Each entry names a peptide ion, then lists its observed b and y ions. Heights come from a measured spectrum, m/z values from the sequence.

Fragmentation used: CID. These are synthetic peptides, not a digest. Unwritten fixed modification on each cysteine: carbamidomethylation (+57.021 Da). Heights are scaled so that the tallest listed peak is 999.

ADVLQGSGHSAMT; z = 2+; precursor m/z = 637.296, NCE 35
- 187.071/3 (b2)
- 251.106/89 (y2)
- 286.140/64 (b3)
- 302.131/11 (y6++)
- 322.143/7 (y3)
- 345.647/11 (y7++)
- 374.158/1 (y8++)
- 399.224/69 (b4)
- 409.175/51 (y4)
- 433.212/9 (b9++)
- 438.187/14 (y9++)
- 476.728/30 (b10++)
- 494.729/60 (y10++)
- 512.246/257 (b11++)
- 527.282/143 (b5)
- 544.264/76 (y11++)
- 546.234/93 (y5)
- 577.767/999 (b12++)
- 584.304/76 (b6)
- 603.255/69 (y6)
- 671.336/35 (b7)
- 690.288/50 (y7)
- 728.357/99 (b8)
- 747.309/283 (y8)
- 865.416/51 (b9)
- 875.368/111 (y9)
- 952.448/36 (b10)
- 988.452/50 (y10)
- 1023.485/521 (b11)
- 1087.520/2 (y11)
- 1154.526/87 (b12)

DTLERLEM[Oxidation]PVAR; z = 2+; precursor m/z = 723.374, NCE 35
- 217.082/1 (b2)
- 246.156/18 (y2)
- 330.166/3 (b3)
- 345.224/10 (y3)
- 416.223/2 (y7++)
- 429.222/7 (b7++)
- 442.277/92 (y4)
- 459.209/16 (b4)
- 494.274/130 (y8++)
- 551.266/33 (b9++)
- 589.313/156 (y5)
- 615.310/79 (b5)
- 615.337/79 (y10++)
- 636.319/25 (b11++)
- 665.861/999 (y11++)
- 728.394/9 (b6)
- 831.439/57 (y7)
- 857.436/263 (b7)
- 987.540/16 (y8)
- 1004.472/108 (b8)
- 1101.525/4 (b9)
- 1116.583/6 (y9)
- 1200.593/29 (b10)
- 1229.667/4 (y10)
- 1271.630/53 (b11)

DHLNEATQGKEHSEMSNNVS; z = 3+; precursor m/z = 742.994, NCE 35
- 253.093/52 (b2)
- 305.135/2 (b5++)
- 319.161/4 (y3)
- 340.654/17 (b6++)
- 366.177/40 (b3)
- 391.177/28 (b7++)
- 433.204/7 (y4)
- 480.220/24 (b4)
- 483.717/32 (b9++)
- 502.709/13 (y9++)
- 520.236/14 (y5)
- 547.765/26 (b10++)
- 567.230/9 (y10++)
- 609.263/63 (b5)
- 612.286/25 (b11++)
- 631.278/55 (y11++)
- 651.277/62 (y6)
- 659.788/76 (y12++)
- 680.300/181 (b6)
- 680.816/181 (b12++)
- 723.818/205 (y13++)
- 724.332/205 (b13++)
- 780.319/31 (y7)
- 781.348/47 (b7)
- 788.853/41 (b14++)
- 854.373/102 (b15++)
- 867.351/82 (y8)
- 874.381/35 (y16++)
- 897.889/101 (b16++)
- 909.406/64 (b8)
- 931.403/108 (y17++)
- 954.911/117 (b17++)
- 966.428/29 (b9)
- 987.945/172 (y18++)
- 1004.410/125 (y9)
- 1011.932/999 (b18++)
- 1056.474/16 (y19++)
- 1061.466/47 (b19++)
- 1094.522/14 (b10)
- 1133.453/8 (y10)
- 1223.565/7 (b11)
- 1261.548/3 (y11)
- 1318.569/2 (y12)
- 1447.656/1 (b13)